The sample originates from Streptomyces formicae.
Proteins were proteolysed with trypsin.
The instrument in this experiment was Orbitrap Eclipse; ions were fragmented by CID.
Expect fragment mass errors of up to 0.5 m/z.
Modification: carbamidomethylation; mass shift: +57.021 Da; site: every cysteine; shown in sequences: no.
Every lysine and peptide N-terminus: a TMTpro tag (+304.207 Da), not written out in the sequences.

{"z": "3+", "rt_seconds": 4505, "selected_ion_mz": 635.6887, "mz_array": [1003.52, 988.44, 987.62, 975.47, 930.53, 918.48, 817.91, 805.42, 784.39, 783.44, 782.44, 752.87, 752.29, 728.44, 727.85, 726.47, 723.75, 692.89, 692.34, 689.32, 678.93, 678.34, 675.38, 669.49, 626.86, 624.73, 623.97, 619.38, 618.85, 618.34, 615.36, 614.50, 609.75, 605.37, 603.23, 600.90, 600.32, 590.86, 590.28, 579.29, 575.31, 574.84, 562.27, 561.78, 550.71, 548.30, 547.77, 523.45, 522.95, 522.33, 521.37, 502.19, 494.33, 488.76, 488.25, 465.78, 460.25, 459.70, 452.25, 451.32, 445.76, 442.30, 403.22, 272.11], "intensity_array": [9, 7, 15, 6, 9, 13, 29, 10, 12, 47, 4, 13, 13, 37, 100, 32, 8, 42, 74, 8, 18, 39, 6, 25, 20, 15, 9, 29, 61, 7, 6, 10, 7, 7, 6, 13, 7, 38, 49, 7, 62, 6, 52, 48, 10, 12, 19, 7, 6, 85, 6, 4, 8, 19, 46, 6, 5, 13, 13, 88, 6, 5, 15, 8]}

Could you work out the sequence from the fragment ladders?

Given a precursor m/z of 635.6887 and a charge of 3+, the neutral mass equals 1904.044 Da.

y-ion ladder, read starting at the C-terminus, from H2O plus a proton (19.018):
y1 451.32: +432.30 = K(+304.21)
y2 522.33: +71.01 = A
y3 669.49: +147.16 = F
y4 726.47: +56.98 = G
y5 783.44: +56.97 = G
y6 930.53: +147.09 = F
y7 987.62: +57.09 = G
The whole peptide (MH+) lies 917.43 above the last y ion, matching unidentified residues

The b ladder begins at 1.007 (a proton) and is read from the N-terminus:
b1 442.30: +441.29 = H with the terminal +304.21
b2 605.37: +163.07 = Y
b4 805.42: +200.05 = perhaps A + E, or L/I + S, or T + V (order unknown)
b5 918.48: +113.06 = L/I
b6 975.47: +56.99 = G

These steps get as far as HY[gap 200.05]LGFGGFAK, leaving the gaps open. L = Leu or Ile.

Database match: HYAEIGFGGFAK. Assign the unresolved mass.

200.05 = AE (calculated 200.080)
Whole peptide: calculated 1904.044 Da, measured 1904.044.

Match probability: 0.99
Annotation: b11^2+ at 727.85, y1 at 451.32, y2 at 522.33, b10^2+ at 692.34, b9^2+ at 618.85, b7^2+ at 562.27, b8^2+ at 590.28, y5 at 783.44, b6^2+ at 488.25, y4 at 726.47, y3 at 669.49, y7 at 987.62, b4^2+ at 403.22, b5^2+ at 459.70, y1 isotope at 452.25, b5 at 918.48, y5 isotope at 784.39, y8^2+ at 550.71, b4 at 805.42, y6 at 930.53, y7^2+ at 494.33, b2 at 605.37, y7 isotope at 988.44, y6^2+ at 465.78, b6 at 975.47, b1 at 442.30